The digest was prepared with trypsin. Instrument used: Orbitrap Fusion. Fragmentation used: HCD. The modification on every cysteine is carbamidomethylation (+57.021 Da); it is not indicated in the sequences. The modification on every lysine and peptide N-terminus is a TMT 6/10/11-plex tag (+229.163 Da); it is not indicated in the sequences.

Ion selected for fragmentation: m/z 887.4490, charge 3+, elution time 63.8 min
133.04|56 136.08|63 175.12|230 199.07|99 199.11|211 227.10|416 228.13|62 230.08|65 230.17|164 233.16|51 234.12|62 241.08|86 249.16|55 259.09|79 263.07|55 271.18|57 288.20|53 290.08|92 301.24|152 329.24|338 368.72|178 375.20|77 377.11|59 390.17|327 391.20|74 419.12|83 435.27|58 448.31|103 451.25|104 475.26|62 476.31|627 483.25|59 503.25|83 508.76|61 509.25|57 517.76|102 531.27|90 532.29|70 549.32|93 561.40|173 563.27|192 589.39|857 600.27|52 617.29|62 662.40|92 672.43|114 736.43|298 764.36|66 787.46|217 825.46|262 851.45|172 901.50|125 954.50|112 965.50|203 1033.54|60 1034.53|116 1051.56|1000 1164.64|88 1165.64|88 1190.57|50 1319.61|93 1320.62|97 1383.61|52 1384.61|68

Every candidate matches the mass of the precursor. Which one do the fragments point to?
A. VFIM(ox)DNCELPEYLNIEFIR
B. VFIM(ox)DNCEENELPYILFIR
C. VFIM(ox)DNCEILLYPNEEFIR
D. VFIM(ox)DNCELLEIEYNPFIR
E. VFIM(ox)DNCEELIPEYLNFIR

Final answer: E, VFIM(ox)DNCEELIPEYLNFIR.

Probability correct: 99%
Ions assigned:
1051.56 → y8
589.39 → b3
476.31 → b2
227.10 → PE internal
329.24 → b1
390.17 → PEY internal
736.43 → b4
825.46 → y6
175.12 → y1
787.46 → b5-64
199.11 → PE-28 internal
965.50 → b6
561.40 → a3
851.45 → b5
230.17 → whole tag
301.24 → a1
901.50 → b6-64
1034.53 → y8-17
672.43 → b4-64
954.50 → y7
448.31 → a2
1320.62 → b9-64 isotope
1319.61 → b9-64
549.32 → y4
290.08 → CE internal
662.40 → y5
1165.64 → y9 isotope
1164.64 → y9
241.08 → EE-18 internal
419.12 → CEE internal
503.25 → IPEY internal
259.09 → EE internal
375.20 → LNF internal
391.20 → YLN internal
532.29 → y4-17
1384.61 → b9 isotope
764.36 → PEYLNF internal
230.08 → DN internal
136.08 → immonium Y
617.29 → PEYLN internal
228.13 → LN internal
1033.54 → y8-18
377.11 → M(ox)DN internal
435.27 → y3
271.18 → y2-17
133.04 → immonium C(cam)
263.07 → M(ox)D internal
288.20 → y2
1383.61 → b9
1190.57 → b8-64